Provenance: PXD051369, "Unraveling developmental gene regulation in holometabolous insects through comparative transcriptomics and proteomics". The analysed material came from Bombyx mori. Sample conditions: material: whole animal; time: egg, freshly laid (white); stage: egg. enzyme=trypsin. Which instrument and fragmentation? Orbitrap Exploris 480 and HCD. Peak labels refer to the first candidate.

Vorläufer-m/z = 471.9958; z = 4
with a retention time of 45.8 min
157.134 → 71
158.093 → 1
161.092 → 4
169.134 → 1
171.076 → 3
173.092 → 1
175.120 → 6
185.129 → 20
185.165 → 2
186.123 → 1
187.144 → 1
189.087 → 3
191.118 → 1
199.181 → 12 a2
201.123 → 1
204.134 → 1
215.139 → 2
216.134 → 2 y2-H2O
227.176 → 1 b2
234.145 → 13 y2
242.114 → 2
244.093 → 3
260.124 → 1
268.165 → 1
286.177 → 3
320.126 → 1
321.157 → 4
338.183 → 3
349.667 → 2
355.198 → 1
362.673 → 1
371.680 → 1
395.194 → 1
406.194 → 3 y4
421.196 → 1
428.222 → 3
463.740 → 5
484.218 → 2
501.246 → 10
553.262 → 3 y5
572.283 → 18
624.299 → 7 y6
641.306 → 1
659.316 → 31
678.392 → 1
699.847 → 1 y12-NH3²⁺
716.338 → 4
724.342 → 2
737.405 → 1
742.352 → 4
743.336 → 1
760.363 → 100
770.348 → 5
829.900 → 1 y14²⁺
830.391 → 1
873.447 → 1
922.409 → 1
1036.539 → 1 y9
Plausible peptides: {"LIDQQNHNK[Carbamidomethyl]IAFGDSK": 0.30}
Measured neutral mass: 1883.954 Da